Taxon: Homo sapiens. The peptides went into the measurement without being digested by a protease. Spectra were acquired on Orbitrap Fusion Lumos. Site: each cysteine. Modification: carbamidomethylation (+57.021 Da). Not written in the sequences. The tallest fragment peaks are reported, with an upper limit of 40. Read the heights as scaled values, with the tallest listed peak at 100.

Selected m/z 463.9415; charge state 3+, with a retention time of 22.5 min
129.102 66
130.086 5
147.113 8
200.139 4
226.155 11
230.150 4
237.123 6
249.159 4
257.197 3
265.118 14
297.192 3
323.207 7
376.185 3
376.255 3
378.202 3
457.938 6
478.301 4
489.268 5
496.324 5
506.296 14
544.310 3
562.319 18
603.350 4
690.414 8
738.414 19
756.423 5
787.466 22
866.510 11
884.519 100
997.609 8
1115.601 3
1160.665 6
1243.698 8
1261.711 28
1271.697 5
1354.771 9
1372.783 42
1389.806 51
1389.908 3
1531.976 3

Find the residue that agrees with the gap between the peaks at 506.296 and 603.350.
Here the gap is 97.054, a match for proline (P) with its residue mass of 97.053.

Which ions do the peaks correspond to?
147.113 y1+, 376.255 y3+, 562.319 y5+, 690.414 y6+, 787.466 y7+, 884.519 y8+, 997.609 y9+, 1160.665 y10+, 1261.711 y11+, 230.150 b2+, 506.296 b4+, 603.350 b5+, 1115.601 b10+, 1243.698 b11+, 129.102 y1-H2O+, 130.086 y1-NH3+, 257.197 y2-H2O+, 544.310 y5-H2O+, 866.510 y8-H2O+, 376.185 b3-NH3+, 489.268 b4-NH3+, 478.301 a4+, 457.938 parent-H2O+++, 1389.806 parent+, 226.155 PK internal, 237.123 TY-CO internal, 265.118 TY internal, 323.207 PPK internal, 378.202 TYI internal

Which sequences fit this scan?
KTYIPPKGETKK (0.99)